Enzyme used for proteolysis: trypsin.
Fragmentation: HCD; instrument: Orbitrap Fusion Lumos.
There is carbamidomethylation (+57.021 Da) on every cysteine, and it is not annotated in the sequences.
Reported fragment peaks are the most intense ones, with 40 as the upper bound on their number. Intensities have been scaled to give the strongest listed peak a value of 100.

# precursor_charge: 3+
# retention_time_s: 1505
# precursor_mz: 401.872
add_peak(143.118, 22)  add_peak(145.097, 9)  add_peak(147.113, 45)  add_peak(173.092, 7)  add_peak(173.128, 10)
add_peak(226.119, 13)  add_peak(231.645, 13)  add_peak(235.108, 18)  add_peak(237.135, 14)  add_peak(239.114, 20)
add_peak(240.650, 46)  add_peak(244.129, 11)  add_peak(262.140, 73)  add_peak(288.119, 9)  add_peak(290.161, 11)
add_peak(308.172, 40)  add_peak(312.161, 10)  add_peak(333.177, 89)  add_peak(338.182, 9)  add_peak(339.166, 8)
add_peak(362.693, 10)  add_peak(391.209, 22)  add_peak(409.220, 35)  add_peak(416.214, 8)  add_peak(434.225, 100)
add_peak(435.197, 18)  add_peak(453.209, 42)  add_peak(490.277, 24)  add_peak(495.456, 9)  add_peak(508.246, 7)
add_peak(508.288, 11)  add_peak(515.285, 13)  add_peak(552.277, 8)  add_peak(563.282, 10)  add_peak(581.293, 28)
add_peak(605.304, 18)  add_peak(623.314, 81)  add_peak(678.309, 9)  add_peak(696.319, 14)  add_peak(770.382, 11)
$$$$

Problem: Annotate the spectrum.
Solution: [(147.113, "y1"), (262.140, "y2"), (333.177, "y3"), (434.225, "y4"), (581.293, "y5"), (696.319, "y6"), (308.172, "b3"), (409.220, "b4"), (508.288, "b5"), (623.314, "b6"), (312.161, "b6++"), (770.382, "b7"), (244.129, "y2-H2O"), (416.214, "y4-H2O"), (563.282, "y5-H2O"), (678.309, "y6-H2O"), (508.246, "y9-H2O++"), (290.161, "b3-H2O"), (391.209, "b4-H2O"), (490.277, "b5-H2O"), (605.304, "b6-H2O"), (143.118, "a2"), (145.097, "int(TA-CO)"), (173.092, "int(TA)"), (237.135, "int(VH)"), (239.114, "int(HT)"), (288.119, "int(TAD)"), (338.182, "int(VHT)"), (453.209, "int(HTVD)")]

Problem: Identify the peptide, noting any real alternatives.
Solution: {"AVHTVDFTADK": "99%"}

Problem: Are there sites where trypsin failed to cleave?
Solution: None.

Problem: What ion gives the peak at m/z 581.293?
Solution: You are looking at y5 at m/z 581.293, which corresponds to the last 5 residues (FTADK), charge 1+.